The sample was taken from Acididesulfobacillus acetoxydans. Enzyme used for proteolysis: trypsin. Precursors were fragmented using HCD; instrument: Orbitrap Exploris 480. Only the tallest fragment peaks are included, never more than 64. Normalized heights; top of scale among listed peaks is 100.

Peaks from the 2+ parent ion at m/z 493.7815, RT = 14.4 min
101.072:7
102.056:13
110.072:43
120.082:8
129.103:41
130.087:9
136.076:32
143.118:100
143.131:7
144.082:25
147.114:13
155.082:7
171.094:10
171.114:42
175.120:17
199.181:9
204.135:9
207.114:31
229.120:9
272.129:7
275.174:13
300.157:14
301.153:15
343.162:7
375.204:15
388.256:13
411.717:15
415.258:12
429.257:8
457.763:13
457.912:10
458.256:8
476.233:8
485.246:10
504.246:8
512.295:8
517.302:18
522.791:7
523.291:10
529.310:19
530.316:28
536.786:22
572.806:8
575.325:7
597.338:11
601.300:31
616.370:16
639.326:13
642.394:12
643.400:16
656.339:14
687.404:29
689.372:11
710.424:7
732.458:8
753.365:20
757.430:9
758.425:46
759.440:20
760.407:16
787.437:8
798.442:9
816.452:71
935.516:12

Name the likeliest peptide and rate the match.
AVEAVELAGK
Match confidence: firm
Close rivals: none

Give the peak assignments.
102.056 (imm(E)); 129.103 (y1-H2O); 130.087 (y1-NH3); 143.118 (a2); 147.114 (y1); 171.114 (b2); 204.135 (y2); 275.174 (y3); 300.157 (b3); 388.256 (y4); 517.302 (y5); 616.370 (y6); 687.404 (y7); 798.442 (y8-H2O); 816.452 (y8)

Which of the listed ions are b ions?
b2 and b3.

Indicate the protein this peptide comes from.
Rpn family recombination-promoting nuclease/putative transposase (DEACI_0246, A0A8S0X2Z1), residues 175 to 184.